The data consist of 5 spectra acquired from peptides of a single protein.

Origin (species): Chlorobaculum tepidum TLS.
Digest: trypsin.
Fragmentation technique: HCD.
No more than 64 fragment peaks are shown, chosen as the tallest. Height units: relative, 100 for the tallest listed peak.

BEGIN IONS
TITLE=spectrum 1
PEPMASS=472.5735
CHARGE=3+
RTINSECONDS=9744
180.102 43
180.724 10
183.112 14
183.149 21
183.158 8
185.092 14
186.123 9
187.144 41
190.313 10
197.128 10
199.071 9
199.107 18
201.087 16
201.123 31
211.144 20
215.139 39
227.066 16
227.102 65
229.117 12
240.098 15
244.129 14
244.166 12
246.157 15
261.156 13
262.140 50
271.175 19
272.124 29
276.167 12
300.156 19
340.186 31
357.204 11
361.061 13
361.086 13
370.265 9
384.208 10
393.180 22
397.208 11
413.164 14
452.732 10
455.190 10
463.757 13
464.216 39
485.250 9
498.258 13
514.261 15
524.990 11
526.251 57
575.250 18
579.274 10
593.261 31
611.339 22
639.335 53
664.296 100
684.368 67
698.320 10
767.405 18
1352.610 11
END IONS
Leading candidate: PEIGELIAEAMDK [99%]
Matched peaks:
m/z 199.107: a2
m/z 201.087: internal AE
m/z 227.102: b2
m/z 244.129: y2-H2O
m/z 262.140: y2
m/z 272.124: internal AEA
m/z 300.156: internal EIG
m/z 340.186: b3
m/z 393.180: y3
m/z 397.208: b4
m/z 464.216: y4
m/z 498.258: a5
m/z 526.251: b5
m/z 575.250: y5-H2O
m/z 593.261: y5
m/z 611.339: a6
m/z 639.335: b6
m/z 664.296: y6

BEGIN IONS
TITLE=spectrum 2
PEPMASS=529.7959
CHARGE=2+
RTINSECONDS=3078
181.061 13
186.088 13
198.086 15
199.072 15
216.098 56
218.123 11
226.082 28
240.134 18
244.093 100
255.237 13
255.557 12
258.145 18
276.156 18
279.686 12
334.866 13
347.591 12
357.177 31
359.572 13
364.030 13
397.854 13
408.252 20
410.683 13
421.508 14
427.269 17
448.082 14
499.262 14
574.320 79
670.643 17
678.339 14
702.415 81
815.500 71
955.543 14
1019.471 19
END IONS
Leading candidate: NEIKGQIEK [98%]
Matched peaks:
m/z 186.088: internal GQ
m/z 216.098: a2
m/z 226.082: b2-H2O
m/z 244.093: b2
m/z 258.145: y2-H2O
m/z 276.156: y2
m/z 357.177: b3
m/z 408.252: y7++
m/z 427.269: internal IKGQ
m/z 574.320: y5
m/z 702.415: y6
m/z 815.500: y7

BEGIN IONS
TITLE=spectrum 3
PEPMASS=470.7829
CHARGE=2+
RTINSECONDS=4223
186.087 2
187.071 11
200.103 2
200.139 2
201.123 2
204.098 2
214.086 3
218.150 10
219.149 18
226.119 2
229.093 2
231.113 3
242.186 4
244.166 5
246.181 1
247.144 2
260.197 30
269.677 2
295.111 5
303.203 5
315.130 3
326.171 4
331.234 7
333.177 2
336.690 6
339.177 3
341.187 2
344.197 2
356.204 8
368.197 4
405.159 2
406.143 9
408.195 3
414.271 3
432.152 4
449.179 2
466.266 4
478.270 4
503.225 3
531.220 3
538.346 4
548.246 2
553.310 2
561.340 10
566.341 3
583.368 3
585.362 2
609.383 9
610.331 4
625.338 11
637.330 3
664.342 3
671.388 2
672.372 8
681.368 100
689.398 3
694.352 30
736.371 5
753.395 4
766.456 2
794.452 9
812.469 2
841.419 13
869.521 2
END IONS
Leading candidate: AGARPIDLK [99%]
Matched peaks:
m/z 200.103: b3
m/z 242.186: y2-H2O
m/z 260.197: y2
m/z 326.171: internal PID
m/z 339.177: b4-NH3
m/z 341.187: b7++
m/z 356.204: b4
m/z 538.346: a6
m/z 566.341: b6
m/z 585.362: y5
m/z 664.342: b7-NH3
m/z 681.368: b7
m/z 766.456: a8
m/z 794.452: b8
m/z 869.521: y8

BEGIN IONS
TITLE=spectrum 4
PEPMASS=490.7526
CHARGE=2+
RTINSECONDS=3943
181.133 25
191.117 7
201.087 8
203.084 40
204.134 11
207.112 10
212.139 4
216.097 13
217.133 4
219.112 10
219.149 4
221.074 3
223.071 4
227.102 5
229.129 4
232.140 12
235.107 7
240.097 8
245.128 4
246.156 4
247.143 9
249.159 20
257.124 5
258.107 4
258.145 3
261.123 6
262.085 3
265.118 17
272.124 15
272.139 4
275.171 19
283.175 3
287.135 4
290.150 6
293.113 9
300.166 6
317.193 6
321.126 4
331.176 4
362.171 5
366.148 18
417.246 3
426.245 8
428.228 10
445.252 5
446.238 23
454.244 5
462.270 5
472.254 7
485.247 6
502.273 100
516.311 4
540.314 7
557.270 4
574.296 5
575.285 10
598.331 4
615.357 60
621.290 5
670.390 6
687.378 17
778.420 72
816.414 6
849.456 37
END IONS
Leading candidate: MAYLGQAAR [99%]
Matched peaks:
m/z 203.084: b2
m/z 207.112: internal AY-CO
m/z 229.129: y2-NH3
m/z 235.107: internal AY
m/z 246.156: y2
m/z 257.124: internal GQA
m/z 300.166: y3-NH3
m/z 317.193: y3
m/z 366.148: b3
m/z 428.228: y4-NH3
m/z 445.252: y4
m/z 485.247: y5-NH3
m/z 502.273: y5
m/z 598.331: y6-NH3
m/z 615.357: y6
m/z 778.420: y7
m/z 849.456: y8

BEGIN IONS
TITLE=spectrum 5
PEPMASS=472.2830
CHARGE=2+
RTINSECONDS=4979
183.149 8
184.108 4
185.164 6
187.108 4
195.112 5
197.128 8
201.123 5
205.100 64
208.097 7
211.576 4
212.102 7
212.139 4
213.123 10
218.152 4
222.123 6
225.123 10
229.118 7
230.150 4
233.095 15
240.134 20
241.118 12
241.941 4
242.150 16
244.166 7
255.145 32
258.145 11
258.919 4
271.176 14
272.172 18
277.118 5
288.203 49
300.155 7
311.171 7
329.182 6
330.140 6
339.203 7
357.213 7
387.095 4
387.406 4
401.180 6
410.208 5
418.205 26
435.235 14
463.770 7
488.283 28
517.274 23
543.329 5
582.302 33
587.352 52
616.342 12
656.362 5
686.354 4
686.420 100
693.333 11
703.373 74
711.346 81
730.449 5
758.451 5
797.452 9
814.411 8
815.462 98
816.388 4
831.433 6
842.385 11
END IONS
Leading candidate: KEVVAELR [99%]
Matched peaks:
m/z 201.123: internal EV-CO
m/z 229.118: internal EV
m/z 230.150: a2
m/z 240.134: b2-H2O
m/z 241.118: b2-NH3
m/z 258.145: b2
m/z 271.176: y2-NH3
m/z 288.203: y2
m/z 300.155: internal VAE
m/z 339.203: b3-H2O
m/z 357.213: b3
m/z 463.770: p-NH3++
m/z 488.283: y4
m/z 587.352: y5
m/z 656.362: b6
m/z 686.420: y6
m/z 797.452: y7-H2O
m/z 815.462: y7

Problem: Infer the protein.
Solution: Chaperonin GroEL (groEL, Q8KF02).

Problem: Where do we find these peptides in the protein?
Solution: AGARPIDLK (109-117), KEVVAELR (125-132), PEIGELIAEAMDK (156-168), MAYLGQAAR (314-322), NEIKGQIEK (347-355).

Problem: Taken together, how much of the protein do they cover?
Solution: The peptides cover 48 of the 545 residues, i.e. 9%.